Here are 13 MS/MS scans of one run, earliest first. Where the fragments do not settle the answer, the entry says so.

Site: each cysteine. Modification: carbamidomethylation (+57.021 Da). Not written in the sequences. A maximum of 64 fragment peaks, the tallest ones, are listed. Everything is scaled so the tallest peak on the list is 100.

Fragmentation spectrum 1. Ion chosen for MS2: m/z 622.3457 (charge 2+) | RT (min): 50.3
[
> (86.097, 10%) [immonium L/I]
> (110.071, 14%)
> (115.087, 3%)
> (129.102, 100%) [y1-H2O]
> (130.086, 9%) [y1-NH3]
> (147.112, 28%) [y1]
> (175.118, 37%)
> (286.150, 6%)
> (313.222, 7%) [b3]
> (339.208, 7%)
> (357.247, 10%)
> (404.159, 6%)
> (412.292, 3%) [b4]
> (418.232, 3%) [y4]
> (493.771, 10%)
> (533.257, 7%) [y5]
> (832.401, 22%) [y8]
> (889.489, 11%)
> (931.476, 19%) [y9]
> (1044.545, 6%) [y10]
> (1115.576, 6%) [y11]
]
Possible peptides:
1) KAIVAEVN[Deamidated]EAAK (confidence 95%)
Modified residues: deamidation on N8; Bonds covered: 7 of 11; Protein match: Large ribosomal subunit protein uL10 (rplJ, Q88QP3); Location: 9-20; Species: Pseudomonas putida; Measured neutral mass: 1242.677 Da; Stretches of unproven order: A5-V7, E9-A11

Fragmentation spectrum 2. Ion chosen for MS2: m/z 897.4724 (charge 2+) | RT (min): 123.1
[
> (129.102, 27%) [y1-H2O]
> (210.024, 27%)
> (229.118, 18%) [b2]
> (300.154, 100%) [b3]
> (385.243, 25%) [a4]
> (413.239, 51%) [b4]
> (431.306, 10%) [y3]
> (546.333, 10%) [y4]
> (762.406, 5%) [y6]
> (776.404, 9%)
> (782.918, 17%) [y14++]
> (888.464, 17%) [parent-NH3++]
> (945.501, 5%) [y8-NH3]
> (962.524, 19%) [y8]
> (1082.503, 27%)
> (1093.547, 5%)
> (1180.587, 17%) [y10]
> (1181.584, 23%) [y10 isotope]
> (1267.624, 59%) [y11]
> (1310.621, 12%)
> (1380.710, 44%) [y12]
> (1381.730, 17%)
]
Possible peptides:
1) IDAILSSMSITDDRKK via the M+1 peak (confidence 90%)
Modified residues: none; Bonds covered: 9 of 15; Protein match: Lysine / arginine / ornithine ABC transporter-periplasmic binding protein (argT, Q88EH7); Location: 84-99; Species: Pseudomonas putida; Measured neutral mass: 1792.930 Da (M+1 peak); Stretches of unproven order: I1-D2, S7-M8, S9-I10, T11-D12, R14-K16

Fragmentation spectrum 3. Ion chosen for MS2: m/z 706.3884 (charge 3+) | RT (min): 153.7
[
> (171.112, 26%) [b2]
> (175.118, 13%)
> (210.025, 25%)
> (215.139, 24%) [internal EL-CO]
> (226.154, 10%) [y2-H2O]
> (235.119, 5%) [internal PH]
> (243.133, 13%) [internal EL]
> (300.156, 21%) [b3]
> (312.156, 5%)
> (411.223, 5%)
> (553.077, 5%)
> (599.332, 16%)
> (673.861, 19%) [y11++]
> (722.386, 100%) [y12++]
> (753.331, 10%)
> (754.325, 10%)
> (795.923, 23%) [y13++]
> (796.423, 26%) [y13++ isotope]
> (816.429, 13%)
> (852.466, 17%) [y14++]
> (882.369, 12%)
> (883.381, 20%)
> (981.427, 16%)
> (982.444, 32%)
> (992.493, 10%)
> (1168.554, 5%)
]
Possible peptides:
1) VAELLFPHLDVQRPEQPK via the M+1 peak (confidence 45%)
2) VAELLFPHIDVQRPEQPK via the M+1 peak (confidence 45%)
Measured neutral mass: 2116.143 Da (M+1 peak)

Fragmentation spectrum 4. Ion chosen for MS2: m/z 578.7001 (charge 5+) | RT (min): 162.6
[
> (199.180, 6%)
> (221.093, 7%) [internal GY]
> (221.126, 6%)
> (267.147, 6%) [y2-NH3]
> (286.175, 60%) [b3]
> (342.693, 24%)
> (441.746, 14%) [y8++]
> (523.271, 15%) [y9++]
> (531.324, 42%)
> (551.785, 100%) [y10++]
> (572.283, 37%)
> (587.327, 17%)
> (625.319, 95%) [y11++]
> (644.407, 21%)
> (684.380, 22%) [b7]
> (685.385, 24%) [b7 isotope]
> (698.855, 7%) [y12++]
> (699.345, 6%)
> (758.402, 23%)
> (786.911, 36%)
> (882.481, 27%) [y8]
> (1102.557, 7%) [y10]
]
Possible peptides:
1) TAILGIDGKGEYATTFFGYGENGKIHK via the M+2 peak (confidence 90%)
Modified residues: none; Bonds covered: 7 of 26; Protein match: Carbamoyltransferase (PP_4944, Q88D83); Location: 152-178; Species: Pseudomonas putida; Measured neutral mass: 2888.464 Da (M+2 peak); Stretches of unproven order: T1-I3, L4-D7, G8-T15, G20-K27

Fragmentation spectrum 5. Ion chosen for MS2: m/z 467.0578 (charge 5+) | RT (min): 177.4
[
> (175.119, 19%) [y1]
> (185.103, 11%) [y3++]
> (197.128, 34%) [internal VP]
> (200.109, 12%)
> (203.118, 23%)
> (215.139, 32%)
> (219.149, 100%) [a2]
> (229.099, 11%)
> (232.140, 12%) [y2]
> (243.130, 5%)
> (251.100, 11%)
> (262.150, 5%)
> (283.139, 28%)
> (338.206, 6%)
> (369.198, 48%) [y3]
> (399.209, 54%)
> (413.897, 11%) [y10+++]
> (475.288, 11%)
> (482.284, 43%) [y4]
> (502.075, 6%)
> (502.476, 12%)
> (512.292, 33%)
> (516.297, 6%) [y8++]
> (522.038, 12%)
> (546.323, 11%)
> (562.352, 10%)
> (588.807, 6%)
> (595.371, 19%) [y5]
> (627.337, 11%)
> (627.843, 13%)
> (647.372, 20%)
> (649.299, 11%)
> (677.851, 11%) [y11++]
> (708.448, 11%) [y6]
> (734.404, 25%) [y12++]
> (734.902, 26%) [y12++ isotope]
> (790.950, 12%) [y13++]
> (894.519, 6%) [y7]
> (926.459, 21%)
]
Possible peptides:
1) FVPKDYLLDAHHWLILHGR via the M+1 peak (confidence 99%)
Modified residues: none; Bonds covered: 12 of 18; Protein match: Endonuclease III (nth, Q88NW2); Location: 166-184; Species: Pseudomonas putida; Measured neutral mass: 2330.253 Da (M+1 peak); Stretches of unproven order: F1-Y6, A10-H11

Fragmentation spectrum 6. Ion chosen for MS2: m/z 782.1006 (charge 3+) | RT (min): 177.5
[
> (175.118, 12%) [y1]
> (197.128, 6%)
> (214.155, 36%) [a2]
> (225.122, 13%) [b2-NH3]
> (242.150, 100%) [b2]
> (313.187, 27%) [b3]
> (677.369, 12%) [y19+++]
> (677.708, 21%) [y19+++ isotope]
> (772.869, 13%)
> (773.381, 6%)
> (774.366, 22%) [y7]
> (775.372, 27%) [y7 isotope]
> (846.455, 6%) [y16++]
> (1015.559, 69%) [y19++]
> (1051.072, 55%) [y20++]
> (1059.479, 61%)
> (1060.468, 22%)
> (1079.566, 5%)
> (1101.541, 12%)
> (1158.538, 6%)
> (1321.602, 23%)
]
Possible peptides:
1) LQAPLQGLAHLVLVDNPGHHGR via the M+2 peak (confidence 90%)
Modified residues: none; Bonds covered: 5 of 21; Protein match: N-acetylmuramate alpha-1-phosphate uridylyltransferase (murU, Q88QT2); Location: 117-138; Species: Pseudomonas putida; Measured neutral mass: 2343.280 Da (M+2 peak); Stretches of unproven order: L1-Q2, P4-Q6, G7-D15, N16-G21

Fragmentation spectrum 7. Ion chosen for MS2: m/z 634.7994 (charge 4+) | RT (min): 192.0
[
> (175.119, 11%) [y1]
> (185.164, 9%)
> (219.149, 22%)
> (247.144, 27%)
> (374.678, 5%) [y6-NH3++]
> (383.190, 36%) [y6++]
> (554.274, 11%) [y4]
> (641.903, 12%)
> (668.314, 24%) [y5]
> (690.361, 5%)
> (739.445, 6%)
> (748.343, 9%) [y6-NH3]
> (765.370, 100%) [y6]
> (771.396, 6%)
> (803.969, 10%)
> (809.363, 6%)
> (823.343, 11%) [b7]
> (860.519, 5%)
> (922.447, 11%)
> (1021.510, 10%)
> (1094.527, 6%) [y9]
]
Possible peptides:
1) SKEDSFEMEGTVVDTLPNTMFR via the M+3 peak (confidence 90%)
Modified residues: none; Bonds covered: 6 of 21; Protein match: Translation initiation factor IF-1 (infA, P65117); Location: 2-23; Species: Pseudomonas putida; Measured neutral mass: 2535.168 Da (M+3 peak); Stretches of unproven order: S1-E7, M8-V13, D14-L16, T19-F21

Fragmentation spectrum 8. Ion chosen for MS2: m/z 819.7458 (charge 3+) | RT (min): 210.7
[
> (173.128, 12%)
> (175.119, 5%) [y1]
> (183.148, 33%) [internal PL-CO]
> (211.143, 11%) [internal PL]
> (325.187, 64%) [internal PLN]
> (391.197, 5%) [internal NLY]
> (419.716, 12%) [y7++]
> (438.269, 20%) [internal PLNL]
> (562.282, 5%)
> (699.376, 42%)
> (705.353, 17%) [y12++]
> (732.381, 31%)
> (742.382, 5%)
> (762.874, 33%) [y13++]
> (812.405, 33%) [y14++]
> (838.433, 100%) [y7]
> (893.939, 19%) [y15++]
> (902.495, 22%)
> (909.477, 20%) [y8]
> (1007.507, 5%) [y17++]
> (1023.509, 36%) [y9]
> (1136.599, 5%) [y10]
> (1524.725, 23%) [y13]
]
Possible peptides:
1) MTPLNLYVN[Deamidated]SWLNAPAHTAWR via the M+1 peak (confidence 90%)
Modified residues: deamidation on N9; Bonds covered: 10 of 20; Protein match: Aldose-ketose isomerase (yihS, Q88P39); Location: 1-21; Species: Pseudomonas putida; Measured neutral mass: 2456.216 Da (M+1 peak); Stretches of unproven order: M1-L4, N5-L6, S10-W11, P15-W20

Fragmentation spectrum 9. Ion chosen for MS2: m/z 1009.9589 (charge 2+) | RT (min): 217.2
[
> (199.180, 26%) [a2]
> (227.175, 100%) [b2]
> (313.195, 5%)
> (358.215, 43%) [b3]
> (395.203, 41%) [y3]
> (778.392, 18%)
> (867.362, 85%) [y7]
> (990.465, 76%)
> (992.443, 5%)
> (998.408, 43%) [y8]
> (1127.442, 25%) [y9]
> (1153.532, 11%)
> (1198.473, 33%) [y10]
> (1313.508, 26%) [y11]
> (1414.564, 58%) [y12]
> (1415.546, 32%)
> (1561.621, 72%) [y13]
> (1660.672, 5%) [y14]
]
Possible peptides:
1) LLMVFTDAEMPEMDGYR via the M+1 peak (confidence 99%)
Modified residues: none; Bonds covered: 10 of 16; Protein match: CheV-like chemotaxis protein (PP_2128, Q88L09); Location: 232-248; Species: Pseudomonas putida; Measured neutral mass: 2017.903 Da (M+1 peak); Stretches of unproven order: P11-D14, G15-R17

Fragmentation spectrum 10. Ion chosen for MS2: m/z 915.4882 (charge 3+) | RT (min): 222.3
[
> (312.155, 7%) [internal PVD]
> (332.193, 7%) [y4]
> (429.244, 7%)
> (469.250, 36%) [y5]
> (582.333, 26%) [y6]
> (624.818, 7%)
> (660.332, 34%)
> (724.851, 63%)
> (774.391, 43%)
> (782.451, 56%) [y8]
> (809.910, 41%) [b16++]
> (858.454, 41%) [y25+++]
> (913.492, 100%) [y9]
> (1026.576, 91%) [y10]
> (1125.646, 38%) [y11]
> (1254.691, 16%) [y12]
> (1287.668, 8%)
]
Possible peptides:
1) GIPVDVHKEEGVSAAEVIMTVLHAGGK via the M+1 peak (confidence 90%)
Modified residues: none; Bonds covered: 9 of 26; Protein match: DNA gyrase subunit B (gyrB, P13364); Location: 79-105; Species: Pseudomonas putida; Measured neutral mass: 2743.443 Da (M+1 peak); Stretches of unproven order: G1-I2, P3-A15, T20-V21, A24-K27

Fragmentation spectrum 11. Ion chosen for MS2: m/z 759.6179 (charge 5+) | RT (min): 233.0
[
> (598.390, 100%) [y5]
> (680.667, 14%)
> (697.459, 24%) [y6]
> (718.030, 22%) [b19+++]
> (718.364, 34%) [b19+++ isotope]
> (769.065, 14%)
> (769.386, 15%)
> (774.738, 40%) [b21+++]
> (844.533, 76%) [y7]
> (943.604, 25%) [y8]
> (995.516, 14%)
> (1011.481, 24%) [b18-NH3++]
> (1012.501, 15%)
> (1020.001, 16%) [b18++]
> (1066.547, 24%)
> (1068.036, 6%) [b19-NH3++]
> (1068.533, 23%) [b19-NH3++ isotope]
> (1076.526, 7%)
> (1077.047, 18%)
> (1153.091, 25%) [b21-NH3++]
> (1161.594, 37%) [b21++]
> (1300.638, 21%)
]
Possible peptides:
1) QKPIYHSTYTGRPPDEPAILGVALNEVFVPILQK via the M+3 peak (confidence 60%)
Measured neutral mass: 3793.053 Da (M+3 peak)

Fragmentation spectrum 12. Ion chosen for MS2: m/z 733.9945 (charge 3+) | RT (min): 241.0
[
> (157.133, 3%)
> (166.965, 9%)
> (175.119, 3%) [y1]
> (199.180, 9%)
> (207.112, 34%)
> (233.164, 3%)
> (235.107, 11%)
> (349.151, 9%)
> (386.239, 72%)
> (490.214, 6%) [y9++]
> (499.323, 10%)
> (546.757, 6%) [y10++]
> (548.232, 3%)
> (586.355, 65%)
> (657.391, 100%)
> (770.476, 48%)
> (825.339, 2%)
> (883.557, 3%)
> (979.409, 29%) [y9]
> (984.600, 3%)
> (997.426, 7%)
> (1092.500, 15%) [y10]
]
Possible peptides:
1) DAGM[Oxidation]KICSGGILGMGESLDDR via the M+2 peak (confidence 35%)
Measured neutral mass: 2198.962 Da (M+2 peak)

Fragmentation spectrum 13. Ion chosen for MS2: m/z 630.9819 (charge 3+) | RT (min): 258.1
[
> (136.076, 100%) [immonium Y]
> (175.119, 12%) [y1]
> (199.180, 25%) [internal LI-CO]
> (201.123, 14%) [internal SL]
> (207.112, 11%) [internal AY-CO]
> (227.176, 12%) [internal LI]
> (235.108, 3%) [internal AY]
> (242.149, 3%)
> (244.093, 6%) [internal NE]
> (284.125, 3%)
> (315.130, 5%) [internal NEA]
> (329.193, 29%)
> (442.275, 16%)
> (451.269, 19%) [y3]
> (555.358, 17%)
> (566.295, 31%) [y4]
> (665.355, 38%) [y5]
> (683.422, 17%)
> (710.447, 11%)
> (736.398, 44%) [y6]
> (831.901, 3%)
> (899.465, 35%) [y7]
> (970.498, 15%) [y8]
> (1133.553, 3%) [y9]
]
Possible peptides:
1) ESLINEAYAYAVDLYR via the M+1 peak (confidence 98%)
Modified residues: none; Bonds covered: 8 of 15; Protein match: Glycosyl transferase (PP_1786, Q88LZ0); Location: 338-353; Species: Pseudomonas putida; Measured neutral mass: 1889.924 Da (M+1 peak); Stretches of unproven order: E1-A7, L14-Y15

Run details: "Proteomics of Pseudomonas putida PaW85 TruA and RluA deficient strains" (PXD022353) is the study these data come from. Sample from Pseudomonas putida KT2440. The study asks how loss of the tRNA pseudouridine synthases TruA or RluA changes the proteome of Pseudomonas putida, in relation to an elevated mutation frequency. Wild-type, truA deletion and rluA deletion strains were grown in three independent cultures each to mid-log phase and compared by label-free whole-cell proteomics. Sample details: strain: PaW85 (KT2440 isogenic); material: whole cells; genotype: wild type; medium: M9 glucose + casamino acids; time: mid-log phase. Proteins were subjected to digestion with trypsin. Recorded on LTQ Orbitrap XL.